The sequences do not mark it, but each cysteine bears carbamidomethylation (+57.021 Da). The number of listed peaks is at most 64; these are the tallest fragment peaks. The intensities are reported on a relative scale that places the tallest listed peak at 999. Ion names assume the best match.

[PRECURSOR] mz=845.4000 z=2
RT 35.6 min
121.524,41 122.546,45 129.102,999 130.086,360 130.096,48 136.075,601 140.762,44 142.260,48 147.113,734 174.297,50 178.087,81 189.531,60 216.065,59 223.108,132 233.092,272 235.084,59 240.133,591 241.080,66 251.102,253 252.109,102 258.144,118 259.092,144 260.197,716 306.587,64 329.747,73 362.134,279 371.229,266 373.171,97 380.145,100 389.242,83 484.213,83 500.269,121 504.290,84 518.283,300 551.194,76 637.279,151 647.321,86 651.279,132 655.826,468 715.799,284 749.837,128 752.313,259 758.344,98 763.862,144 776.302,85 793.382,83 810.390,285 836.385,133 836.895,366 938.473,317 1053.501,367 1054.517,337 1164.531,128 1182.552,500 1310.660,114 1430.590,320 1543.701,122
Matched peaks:
y1 +K	147.11
y2 +I	260.20
y3 +E	389.24
y4 +E	518.28
y5 +E	647.32
y6 +Y	810.39
y7 +K	938.47
y8 +D	1053.50
y9 +E	1182.55
y10 +K	1310.66
y10^2	655.83
y12^2 +SE	763.86
b2 +YS	251.10
b3 +E	380.15
b5 +KE	637.28
b6 +D	752.31
b10^2	651.28
b11 +E	1430.59
b11^2	715.80
b12 +I	1543.70
y1-H2O	129.10
y1-NH3	130.09
y3-H2O	371.23
y4-H2O	500.27
y9-H2O	1164.53
b2-H2O	233.09
b3-H2O	362.13
a2	223.11
precursor-H2O^2	836.39
precursor-NH3^2	836.90
int. EK-H2O	240.13
int. EE-H2O	241.08
int. EK	258.14
int. EE	259.09
int. KED	373.17
int. YEEE	551.19
Y immonium	136.08
Likeliest peptide: YSEKEDKYEEEIK
Confidence in the match: moderate
Also possible: YSQ[+0.9840]KEDKYEEEIK [very weak]
More than one peptide fits the precursor and some of the fragments.
Neutral mass: 1688.785 Da

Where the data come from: In terms of species, the sample is from Homo sapiens. The study measures proteins newly made in response to brain-derived neurotrophic factor by combining azidohomoalanine labelling and click-chemistry enrichment (BONCAT) with SILAC (BONLAC). These runs are HEK cell experiments, analysed as BONCAT-enriched and whole-lysate samples in forward and reverse (label swap) SILAC setups, each fractionated by HILIC. Sample conditions: material: cultured cells; fraction: HILIC fraction 14. The protein sample was treated with trypsin for digestion. Fragmentation mode: HCD.